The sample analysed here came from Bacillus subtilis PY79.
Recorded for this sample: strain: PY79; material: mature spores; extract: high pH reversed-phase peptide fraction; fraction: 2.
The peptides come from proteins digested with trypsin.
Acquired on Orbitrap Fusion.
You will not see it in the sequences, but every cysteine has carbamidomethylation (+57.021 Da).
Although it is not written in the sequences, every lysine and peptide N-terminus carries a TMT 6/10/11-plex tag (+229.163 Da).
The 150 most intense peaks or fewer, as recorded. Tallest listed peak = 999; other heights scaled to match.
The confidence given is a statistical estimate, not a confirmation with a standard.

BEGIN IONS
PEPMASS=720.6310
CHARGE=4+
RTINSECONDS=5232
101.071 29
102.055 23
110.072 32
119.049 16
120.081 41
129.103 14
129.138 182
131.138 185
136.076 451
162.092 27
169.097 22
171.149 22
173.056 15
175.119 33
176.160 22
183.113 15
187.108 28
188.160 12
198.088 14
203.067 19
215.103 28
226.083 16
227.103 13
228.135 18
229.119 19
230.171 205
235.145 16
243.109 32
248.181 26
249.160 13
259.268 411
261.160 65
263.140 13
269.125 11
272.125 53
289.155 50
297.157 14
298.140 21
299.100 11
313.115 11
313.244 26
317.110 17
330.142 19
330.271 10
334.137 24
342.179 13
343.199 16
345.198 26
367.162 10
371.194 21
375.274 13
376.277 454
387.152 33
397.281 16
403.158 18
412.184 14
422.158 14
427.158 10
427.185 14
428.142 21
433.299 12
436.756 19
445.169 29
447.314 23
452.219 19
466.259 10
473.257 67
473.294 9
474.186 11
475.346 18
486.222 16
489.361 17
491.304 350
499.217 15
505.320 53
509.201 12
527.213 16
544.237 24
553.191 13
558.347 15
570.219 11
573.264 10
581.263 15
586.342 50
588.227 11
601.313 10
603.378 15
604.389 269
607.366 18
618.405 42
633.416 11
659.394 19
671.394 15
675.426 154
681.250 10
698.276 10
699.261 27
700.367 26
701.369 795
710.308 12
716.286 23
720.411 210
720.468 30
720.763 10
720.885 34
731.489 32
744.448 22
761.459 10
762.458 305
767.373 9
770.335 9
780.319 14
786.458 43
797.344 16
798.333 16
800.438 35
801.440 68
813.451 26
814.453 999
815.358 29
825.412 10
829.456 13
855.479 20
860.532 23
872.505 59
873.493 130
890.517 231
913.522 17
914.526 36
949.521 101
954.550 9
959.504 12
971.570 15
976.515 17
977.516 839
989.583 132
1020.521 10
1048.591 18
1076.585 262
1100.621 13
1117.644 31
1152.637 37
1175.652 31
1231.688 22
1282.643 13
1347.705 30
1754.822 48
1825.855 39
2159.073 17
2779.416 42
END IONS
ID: DQLDLYVVGDVDSNQVQSAIDK
Estimated confidence: secure
Modifications: only the fixed ones
Theoretical neutral mass: 2878.4966 Da
Share of listed intensity explained: 73%
Cleavages seen: 18 of 21
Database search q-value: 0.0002
Protein match: Probable inactive metalloprotease YmfF (ymfF, O31764)
Organism: Bacillus subtilis
Order not shown by the fragments: G9-D10, V11-S13
Marked peaks: 814.453 -> b(5), 977.516 -> b(6), 701.369 -> b(4), 376.277 -> y(1), 136.076 -> Imm-Y, 491.304 -> y(2), 762.458 -> y(5), 604.389 -> y(3), 1076.585 -> b(7), 890.517 -> y(6), 230.171 -> whole tag, 131.138 -> tag reporter, 129.138 -> tag reporter, 675.426 -> y(4), 989.583 -> y(7), 873.493 -> y(6)-NH3, 949.521 -> a(6), 473.257 -> b(2), 872.505 -> y(6)-H2O, 272.125 -> internal VGD, 586.342 -> b(3), 786.458 -> a(5), 387.152 -> internal GDVD, 243.109 -> internal NQ, 1117.644 -> y(8), 1175.652 -> b(8), 1347.705 -> b(10), 101.071 -> Imm-Q, 445.169 -> internal DSNQ, 187.108 -> internal DV-CO, 215.103 -> internal DV, 345.198 -> b(1), 1231.688 -> y(9), 744.448 -> y(5)-H2O, 371.194 -> internal VVGD, 203.067 -> internal DS, 229.119 -> internal LD, 436.756 -> y(6)-H2O(2+), 330.142 -> internal SNQ, 228.135 -> internal QV, 1048.591 -> a(7), 317.110 -> internal DSN, 235.145 -> internal YV-CO, 558.347 -> a(3), 173.056 -> internal GD, 971.570 -> y(7)-H2O, 263.140 -> internal YV, 1100.621 -> y(8)-NH3, 342.179 -> internal NQV, 959.504 -> b(6)-H2O, 299.100 -> internal DSN-H2O, 473.294 -> y(2)-H2O